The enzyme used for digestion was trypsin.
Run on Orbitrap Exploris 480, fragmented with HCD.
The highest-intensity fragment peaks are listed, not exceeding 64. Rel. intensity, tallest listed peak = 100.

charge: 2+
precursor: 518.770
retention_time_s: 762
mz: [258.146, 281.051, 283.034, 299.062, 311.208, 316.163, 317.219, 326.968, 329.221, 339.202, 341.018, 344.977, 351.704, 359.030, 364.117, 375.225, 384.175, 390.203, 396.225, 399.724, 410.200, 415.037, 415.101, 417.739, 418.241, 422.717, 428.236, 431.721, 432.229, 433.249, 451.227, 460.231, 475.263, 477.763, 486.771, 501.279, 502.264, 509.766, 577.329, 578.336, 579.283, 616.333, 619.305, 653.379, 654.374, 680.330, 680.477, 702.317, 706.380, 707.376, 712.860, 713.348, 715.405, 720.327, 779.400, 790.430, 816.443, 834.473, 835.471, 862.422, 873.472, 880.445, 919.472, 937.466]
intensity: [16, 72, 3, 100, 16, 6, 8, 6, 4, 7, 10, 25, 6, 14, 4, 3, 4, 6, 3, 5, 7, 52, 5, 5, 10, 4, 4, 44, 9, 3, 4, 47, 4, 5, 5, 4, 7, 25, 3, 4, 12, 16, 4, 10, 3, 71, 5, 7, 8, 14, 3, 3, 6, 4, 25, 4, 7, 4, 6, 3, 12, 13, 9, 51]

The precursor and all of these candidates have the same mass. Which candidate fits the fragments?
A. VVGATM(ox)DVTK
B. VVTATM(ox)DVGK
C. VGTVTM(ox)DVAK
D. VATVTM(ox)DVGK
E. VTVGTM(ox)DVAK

VGTVTM(ox)DVAK, choice C. The number of matched b and y ions is 1 for A, 2 for B, 9 for C, 2 for D and 5 for E.

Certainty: near certain, 99%
Fragment assignments: y3 at 317.219, y5 at 579.283, y6 at 680.330, y7 at 779.400, y7++ at 390.203, y8 at 880.445, y9 at 937.466, b3 at 258.146, b7 at 720.327, y6-CH4SO at 616.333, y7-CH4SO at 715.405, y8-CH4SO at 816.443, y8-H2O++ at 431.721, y9-CH4SO at 873.472, y9-H2O++ at 460.231, b4-H2O at 339.202, b7-H2O at 702.317, parent-CH4SO++ at 486.771, parent-H2O++ at 509.766, TM(ox)D internal at 364.117
Probably mixed in: SLKETLTSR, charge 2, m/z 517.80; its peaks: b3 at 329.221, y5 at 577.329, y6 at 706.380, y7 at 834.473